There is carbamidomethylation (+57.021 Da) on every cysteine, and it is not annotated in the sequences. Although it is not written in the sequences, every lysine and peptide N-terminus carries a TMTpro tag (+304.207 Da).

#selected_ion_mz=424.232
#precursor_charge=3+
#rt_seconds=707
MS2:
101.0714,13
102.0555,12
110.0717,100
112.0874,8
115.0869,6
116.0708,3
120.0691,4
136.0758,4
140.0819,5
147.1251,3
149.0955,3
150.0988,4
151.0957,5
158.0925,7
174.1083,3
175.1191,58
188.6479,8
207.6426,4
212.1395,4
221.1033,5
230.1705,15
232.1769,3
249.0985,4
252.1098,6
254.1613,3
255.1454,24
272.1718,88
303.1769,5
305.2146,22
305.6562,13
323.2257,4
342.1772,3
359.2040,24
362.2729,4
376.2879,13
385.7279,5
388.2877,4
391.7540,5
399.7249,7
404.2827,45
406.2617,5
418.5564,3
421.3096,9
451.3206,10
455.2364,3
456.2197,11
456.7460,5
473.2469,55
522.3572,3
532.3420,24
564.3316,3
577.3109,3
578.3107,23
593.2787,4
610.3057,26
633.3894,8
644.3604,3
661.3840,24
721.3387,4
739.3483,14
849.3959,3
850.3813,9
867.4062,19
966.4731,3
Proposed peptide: VQEHNSPR [confident]
Modifications: only the fixed ones | Calculated monoisotopic mass: 1269.6750 Da | Matched intensity: 80% | Backbone bonds with an ion: 7 of 7 | Measured neutral mass: 1269.674 Da | Residues whose order the peaks leave open: none
Peak annotations: y(1) at 175.1191, y(2) at 272.1718, y(3) at 359.2040, y(4) at 473.2469, y(5) at 610.3057, y(5)^2 at 305.6562, y(6) at 739.3483, y(7) at 867.4062, b(1) at 404.2827, b(2) at 532.3420, b(3) at 661.3840, b(4)^2 at 399.7249, b(5)^2 at 456.7460, y(1)-NH3 at 158.0925, y(2)-H2O at 254.1613, y(2)-NH3 at 255.1454, y(3)-NH3 at 342.1772, y(4)-H2O at 455.2364, y(4)-NH3 at 456.2197, y(5)-NH3 at 593.2787, y(6)-H2O at 721.3387, y(7)-H2O at 849.3959, y(7)-NH3 at 850.3813, b(3)-NH3 at 644.3604, a(1) at 376.2879, a(3) at 633.3894, p-NH3^3 at 418.5564, int. HN at 252.1098, imm. Q at 101.0714, imm. E at 102.0555, imm. H at 110.0717, imm. R-NH3 at 112.0874, tag ion at 305.2146

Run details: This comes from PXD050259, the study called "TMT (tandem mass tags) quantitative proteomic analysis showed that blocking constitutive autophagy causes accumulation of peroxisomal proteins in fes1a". The biological material was derived from Arabidopsis thaliana. Enzyme: trypsin. The measurements used Q Exactive HF as the mass spectrometer and HCD for fragmentation.